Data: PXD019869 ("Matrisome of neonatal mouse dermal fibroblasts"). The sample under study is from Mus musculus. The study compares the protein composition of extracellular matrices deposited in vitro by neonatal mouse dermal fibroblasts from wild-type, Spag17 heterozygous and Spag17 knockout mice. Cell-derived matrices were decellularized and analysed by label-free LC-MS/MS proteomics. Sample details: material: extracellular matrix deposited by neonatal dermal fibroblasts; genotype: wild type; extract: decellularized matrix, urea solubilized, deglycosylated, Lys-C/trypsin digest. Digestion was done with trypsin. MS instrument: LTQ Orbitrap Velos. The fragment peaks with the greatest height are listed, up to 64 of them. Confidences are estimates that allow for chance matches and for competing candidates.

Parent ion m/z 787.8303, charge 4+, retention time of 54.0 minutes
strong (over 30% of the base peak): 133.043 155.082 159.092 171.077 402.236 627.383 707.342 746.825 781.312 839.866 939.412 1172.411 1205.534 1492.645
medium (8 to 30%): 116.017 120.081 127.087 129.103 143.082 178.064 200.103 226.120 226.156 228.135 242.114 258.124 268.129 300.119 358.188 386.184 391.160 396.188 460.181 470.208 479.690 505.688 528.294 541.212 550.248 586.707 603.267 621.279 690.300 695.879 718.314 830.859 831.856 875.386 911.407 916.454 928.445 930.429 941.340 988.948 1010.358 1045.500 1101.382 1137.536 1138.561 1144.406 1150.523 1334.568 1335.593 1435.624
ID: FRMDAC[Carbamidomethyl]C[Carbamidomethyl]C[Carbamidomethyl]AVGAAWGTEC[Carbamidomethyl]EEC[Carbamidomethyl]PKPGTK (prob. 99%)
Chemical formula: C128H198N38O43S6
Calculated monoisotopic mass: 3147.2799 Da
Error: +3.9 ppm
Bonds covered: 17 of 26
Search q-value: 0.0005
Protein match: Fibrillin-2 (Fbn2, Q61555)
Position in protein: 1013-1039
Observed mass: 3147.292 Da
Order not shown by the fragments: F1-D4, G11-A12, E20-C21, P22-K23, P24-K27
Fragment matches:
- 402.236: y4+
- 939.412: y17++
- 1172.411: b9+
- 839.866: y14++
- 746.825: y13++
- 133.043: Imm-C(cam)
- 1492.645: y13+
- 159.092: Imm-W
- 627.383: y6+
- 155.082: internal-PG
- 1205.534: y10+
- 781.312: b6+
- 875.386: y15++
- 621.279: b5+
- 1045.500: y9+
- 120.081: Imm-F
- 127.087: internal-PG-CO
- 143.082: internal-AA
- 916.454: y8+
- 988.948: y18++
- 386.184: internal-C[Carbamidomethyl]PK
- 718.314: y12++
- 129.103: y1-H2O+
- 586.707: b9++
- 550.248: b4+
- 391.160: b6++
- 1334.568: y11+
- 1435.624: y12+
- 830.859: y14-H2O++
- 941.340: b7+
- 1101.382: b8+
- 603.267: y10++
- 226.156: internal-PK
- 228.135: internal-AVG
- 200.103: internal-GAA
- 258.124: internal-AW